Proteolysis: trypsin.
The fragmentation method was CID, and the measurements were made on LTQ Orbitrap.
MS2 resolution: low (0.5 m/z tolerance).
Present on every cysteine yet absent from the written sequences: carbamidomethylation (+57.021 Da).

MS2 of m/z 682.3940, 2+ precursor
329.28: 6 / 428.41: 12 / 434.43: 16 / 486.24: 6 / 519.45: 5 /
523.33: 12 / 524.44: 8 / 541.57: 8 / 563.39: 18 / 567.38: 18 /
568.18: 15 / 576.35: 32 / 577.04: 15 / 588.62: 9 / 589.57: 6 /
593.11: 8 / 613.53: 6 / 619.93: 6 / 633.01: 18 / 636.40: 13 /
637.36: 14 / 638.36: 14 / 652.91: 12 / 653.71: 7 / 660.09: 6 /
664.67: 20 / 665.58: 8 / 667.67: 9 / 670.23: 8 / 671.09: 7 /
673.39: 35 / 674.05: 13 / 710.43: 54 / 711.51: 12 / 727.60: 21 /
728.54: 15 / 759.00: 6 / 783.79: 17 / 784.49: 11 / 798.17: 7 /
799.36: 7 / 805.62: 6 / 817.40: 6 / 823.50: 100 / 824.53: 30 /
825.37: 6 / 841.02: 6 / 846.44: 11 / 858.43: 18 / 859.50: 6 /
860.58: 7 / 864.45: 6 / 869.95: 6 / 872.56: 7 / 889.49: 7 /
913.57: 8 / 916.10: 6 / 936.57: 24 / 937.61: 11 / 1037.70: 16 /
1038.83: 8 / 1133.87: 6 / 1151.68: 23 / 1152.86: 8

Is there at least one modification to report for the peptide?
No modification to report.

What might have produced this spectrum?
1. VLNTLLFEMKR | 99%

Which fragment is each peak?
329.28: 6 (?) / 428.41: 12 (b4) / 434.43: 16 (y3) / 486.24: 6 (?) / 519.45: 5 (y8++) /
523.33: 12 (b5-H2O) / 524.44: 8 (?) / 541.57: 8 (?) / 563.39: 18 (y4) / 567.38: 18 (?) /
568.18: 15 (?) / 576.35: 32 (y9++) / 577.04: 15 (?) / 588.62: 9 (?) / 589.57: 6 (?) /
593.11: 8 (?) / 613.53: 6 (?) / 619.93: 6 (?) / 633.01: 18 (y10++) / 636.40: 13 (b6-H2O) /
637.36: 14 (b6-NH3) / 638.36: 14 (?) / 652.91: 12 (?) / 653.71: 7 (?) / 660.09: 6 (?) /
664.67: 20 (?) / 665.58: 8 (?) / 667.67: 9 (?) / 670.23: 8 (?) / 671.09: 7 (?) /
673.39: 35 (precursor-H2O++) / 674.05: 13 (?) / 710.43: 54 (y5) / 711.51: 12 (y5 isotope) / 727.60: 21 (?) /
728.54: 15 (?) / 759.00: 6 (?) / 783.79: 17 (?) / 784.49: 11 (b7-NH3) / 798.17: 7 (?) /
799.36: 7 (?) / 805.62: 6 (y6-H2O) / 817.40: 6 (?) / 823.50: 100 (y6) / 824.53: 30 (y6 isotope) /
825.37: 6 (?) / 841.02: 6 (?) / 846.44: 11 (?) / 858.43: 18 (?) / 859.50: 6 (?) /
860.58: 7 (?) / 864.45: 6 (?) / 869.95: 6 (?) / 872.56: 7 (?) / 889.49: 7 (?) /
913.57: 8 (b8-NH3) / 916.10: 6 (?) / 936.57: 24 (y7) / 937.61: 11 (y7 isotope) / 1037.70: 16 (y8) /
1038.83: 8 (y8 isotope) / 1133.87: 6 (?) / 1151.68: 23 (y9) / 1152.86: 8 (y9 isotope)

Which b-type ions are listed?
b4.

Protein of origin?
Beta-ketothiolase (GFL91_13545, A0A4R0BTZ6, Rhizobium leguminosarum), residues 358 to 368 (shared; other genes: 1).

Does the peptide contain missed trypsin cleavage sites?
missed=1; after K10.